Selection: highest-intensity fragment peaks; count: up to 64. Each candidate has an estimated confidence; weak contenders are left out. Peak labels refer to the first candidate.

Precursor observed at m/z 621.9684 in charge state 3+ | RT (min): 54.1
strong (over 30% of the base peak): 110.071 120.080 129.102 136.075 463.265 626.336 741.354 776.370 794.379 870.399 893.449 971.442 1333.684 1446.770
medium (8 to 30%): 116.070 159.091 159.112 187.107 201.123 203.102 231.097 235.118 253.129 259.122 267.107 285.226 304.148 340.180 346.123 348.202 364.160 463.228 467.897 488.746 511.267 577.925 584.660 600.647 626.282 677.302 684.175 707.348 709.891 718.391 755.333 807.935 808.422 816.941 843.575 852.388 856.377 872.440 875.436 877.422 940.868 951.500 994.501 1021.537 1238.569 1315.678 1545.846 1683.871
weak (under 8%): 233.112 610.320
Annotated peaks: 116.070 y1, 253.129 y2, 463.265 y4, 741.354 y6, 870.399 y7, 971.442 y8, 463.228 b4, 707.348 b6, 794.379 b7, 893.449 b8, 994.501 b9, 1238.569 b11, 235.118 y2-18, 348.202 y3-18, 852.388 y7-18, 776.370 b7-18, 875.436 b8-18, 488.746 b9-18^2+, 159.112 int. SV-28, 187.107 int. SV, 201.123 int. VT, 203.102 int. TE-28, 231.097 int. TE, 267.107 int. HE, 346.123 int. TED, 364.160 int. PHE, 511.267 int. YPLH, 110.071 imm H, 120.080 imm F, 136.075 imm Y
Shortlist:
1. VPHEPFSVTEDYPLHP, confident
Modified residues: none; Theoretical neutral mass: 1862.8839 Da; Mass error: -0.3 ppm; Intensity explained: 59%; Measured neutral mass: 1862.883 Da; Residues the ladder does not order: V1-E4, P5-F6, P13-L14

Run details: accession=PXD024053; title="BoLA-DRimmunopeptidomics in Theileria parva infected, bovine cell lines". Taxonomy: Bos taurus. Immunopeptidomics of Theileria parva-infected bovine lymphocyte cell lines with defined BoLA genotypes, to identify parasite peptides presented by BoLA-I and BoLA-DR as candidate T-cell antigens. These runs hold BoLA-DR (ILA-21) eluted peptides from individual cell lines, split into pooled odd and even HPLC fractions. Enzyme field: none; sample not digested.